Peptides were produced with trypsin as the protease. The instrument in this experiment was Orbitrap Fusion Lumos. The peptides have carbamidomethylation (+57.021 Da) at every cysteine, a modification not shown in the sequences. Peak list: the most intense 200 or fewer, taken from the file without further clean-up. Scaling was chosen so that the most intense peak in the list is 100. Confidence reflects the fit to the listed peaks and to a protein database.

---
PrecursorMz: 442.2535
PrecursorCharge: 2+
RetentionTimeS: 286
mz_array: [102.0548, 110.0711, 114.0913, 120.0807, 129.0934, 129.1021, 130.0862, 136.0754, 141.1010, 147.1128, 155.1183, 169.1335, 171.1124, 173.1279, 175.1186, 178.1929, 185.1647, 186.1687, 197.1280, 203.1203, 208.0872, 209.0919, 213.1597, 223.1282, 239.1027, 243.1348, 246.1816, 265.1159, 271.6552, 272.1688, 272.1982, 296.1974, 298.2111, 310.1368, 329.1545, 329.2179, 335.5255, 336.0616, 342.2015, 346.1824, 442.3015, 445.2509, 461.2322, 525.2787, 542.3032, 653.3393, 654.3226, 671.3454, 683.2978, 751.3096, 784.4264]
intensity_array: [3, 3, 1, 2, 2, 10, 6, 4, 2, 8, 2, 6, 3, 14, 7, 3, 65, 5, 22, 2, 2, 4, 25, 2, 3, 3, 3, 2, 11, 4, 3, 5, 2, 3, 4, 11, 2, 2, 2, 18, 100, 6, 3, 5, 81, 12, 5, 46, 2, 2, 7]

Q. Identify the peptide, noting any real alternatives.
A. VIEPVGNR (confidence 99%)

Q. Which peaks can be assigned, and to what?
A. imm(E) at 102.0548, internal PV-CO at 169.1335, y(1) at 175.1186, a(2) at 185.1647, a(2) M+1 at 186.1687, internal PV at 197.1280, b(2) at 213.1597, y(4)^2+ at 223.1282, internal IE at 243.1348, y(5)^2+ at 271.6552, y(3)-NH3 at 329.1545, b(3) at 342.2015, y(3) at 346.1824, y(4) at 445.2509, y(5)-NH3 at 525.2787, y(5) at 542.3032, y(6)-H2O at 653.3393, y(6)-NH3 at 654.3226, y(6) at 671.3454, y(7) at 784.4264

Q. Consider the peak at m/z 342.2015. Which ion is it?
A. m/z 342.2015 is identified as b(3), representing the first 3 residues (VIE), charge 1+.